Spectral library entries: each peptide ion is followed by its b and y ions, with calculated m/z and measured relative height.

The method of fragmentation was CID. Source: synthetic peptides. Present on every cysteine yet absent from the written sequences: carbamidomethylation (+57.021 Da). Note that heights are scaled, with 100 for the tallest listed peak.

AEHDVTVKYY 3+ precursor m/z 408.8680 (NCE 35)
<peaks>
[572.308 100] = y4+
[327.148 56] = b6++
[473.239 42] = y3+
[337.181 40] = y5++
[453.173 40] = b4+
[673.356 37] = y5+
[522.261 34] = b9++
[552.241 32] = b5+
[286.658 19] = y4++
[512.759 18] = y8++
[338.146 16] = b3+
[276.624 14] = b5++
[653.289 13] = b6+
[227.090 11] = b4++
[182.081 10] = y1+
[345.145 8] = y2+
[386.716 8] = y6++
[577.280 8] = y9++
[201.087 6] = b2+
[376.682 4] = b7++
[440.730 2] = b8++
[752.357 2] = b7+
[772.424 2] = y6+
[880.452 2] = b8+
</peaks>

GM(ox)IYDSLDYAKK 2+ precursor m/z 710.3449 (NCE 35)
<peaks>
[596.238 100] = b5+
[1102.542 56] = y9+
[939.478 48] = y8+
[824.451 44] = y7+
[509.308 36] = y4+
[608.316 36] = y10++
[1215.626 24] = y10+
[624.335 16] = y5+
[318.148 12] = b3+
[911.382 12] = b8+
[551.774 8] = y9++
[681.834 8] = y11++
[683.271 8] = b6+
[737.419 8] = y6+
[205.064 4] = b2+
[346.245 4] = y3+
[481.212 4] = b4+
[637.292 4] = b11++
[1145.482 4] = b10+
[1273.577 4] = b11+
</peaks>

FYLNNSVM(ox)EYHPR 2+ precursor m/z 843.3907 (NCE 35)
<peaks>
[1414.610 100] = b11+
[688.325 94] = y11++
[409.231 62] = y3+
[272.172 60] = y2+
[1034.472 55] = y8+
[572.294 52] = y4+
[631.783 50] = y10++
[701.337 47] = y5+
[947.440 43] = y7+
[1148.515 41] = y9+
[1262.558 32] = y10+
[769.856 21] = y12++
[1277.551 21] = b10+
[1375.642 19] = y11+
[311.139 17] = b2+
[538.266 12] = b4+
[652.309 12] = b5+
[1114.487 12] = b9+
[574.761 10] = y9++
[517.740 9] = y8++
[739.341 9] = b6+
[848.372 7] = y6+
[424.223 6] = b3+
[985.445 4] = b8+
[707.808 2] = b11++
[756.335 2] = b12++
[1511.662 1] = b12+
</peaks>

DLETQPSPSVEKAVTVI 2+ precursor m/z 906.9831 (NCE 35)
<peaks>
[841.436 100] = b16++
[791.902 80] = b15++
[1226.699 80] = y12+
[1481.748 50] = b14+
[587.267 22] = b5+
[741.378 15] = b14++
[792.928 15] = y15++
[459.209 10] = b4+
[728.406 10] = y14++
[1042.614 10] = y10+
[332.218 8] = y3+
[358.161 8] = b3+
[677.882 8] = y13++
[759.461 8] = y7+
[771.352 8] = b7+
[1054.505 8] = b10+
[1382.680 8] = b13+
[613.853 5] = y12++
[630.419 5] = y6+
[684.320 5] = b6+
[691.844 5] = b13++
[849.470 5] = y16++
[868.405 5] = b8+
[955.437 5] = b9+
[1183.548 5] = b11+
[1582.796 5] = b15+
[858.529 2] = y8+
</peaks>

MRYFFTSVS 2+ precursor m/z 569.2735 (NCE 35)
<peaks>
[516.752 100] = b8++
[598.281 36] = b4+
[540.266 20] = y5+
[933.429 20] = b7+
[846.397 18] = b6+
[467.218 16] = b7++
[745.349 16] = b5+
[288.149 8] = b2+
[393.198 8] = y4+
[205.118 6] = y2+
[1032.497 6] = b8+
[292.150 4] = y3+
[451.212 4] = b3+
[503.753 4] = y8++
[850.398 4] = y7+
[687.335 2] = y6+
</peaks>

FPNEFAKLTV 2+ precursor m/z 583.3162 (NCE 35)
<peaks>
[509.782 100] = y9++
[524.777 43] = b9++
[678.419 36] = y6+
[947.499 32] = b8+
[921.504 28] = y8+
[706.320 27] = b6+
[460.313 25] = y4+
[488.214 24] = b4+
[531.350 22] = y5+
[834.414 22] = b7+
[219.134 18] = y2+
[635.282 12] = b5+
[807.461 10] = y7+
[245.128 9] = b2+
[461.256 9] = y8++
[1048.546 9] = b9+
[474.253 5] = b8++
[332.218 4] = y3+
[1018.557 4] = y9+
[359.171 3] = b3+
</peaks>

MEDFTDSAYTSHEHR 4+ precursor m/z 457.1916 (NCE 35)
<peaks>
[465.215 100] = y7++
[544.249 71] = y9++
[500.733 52] = y8++
[383.683 50] = y6++
[601.763 50] = y10++
[363.169 41] = y9+++
[310.479 31] = y7+++
[523.186 28] = b4+
[441.220 26] = y3+
[401.511 22] = y10+++
[312.178 17] = y2+
[522.559 17] = y13+++
[739.260 16] = b6+
[333.159 12] = y5++
[435.194 12] = y11+++
[565.573 10] = y14+++
[624.233 9] = b5+
[261.090 7] = b2+
[289.643 7] = y4++
[334.158 7] = y8+++
[578.279 7] = y4+
[175.119 5] = y1+
[376.117 5] = b3+
[826.292 5] = b7+
[551.216 3] = b14+++
[665.311 3] = y5+
[757.791 3] = b13++
[897.329 3] = b8+
[484.216 2] = y12+++
[652.287 2] = y11++
</peaks>

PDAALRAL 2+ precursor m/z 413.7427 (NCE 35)
<peaks>
[614.398 100] = y6+
[472.324 53] = y4+
[213.087 50] = b2+
[729.425 45] = y7+
[543.361 43] = y5+
[284.124 28] = b3+
[348.195 22] = b7++
[359.240 19] = y3+
[355.161 16] = b4+
[312.677 11] = b6++
[468.245 4] = b5+
[624.346 4] = b6+
[695.383 4] = b7+
[203.139 3] = y2+
[132.102 2] = y1+
</peaks>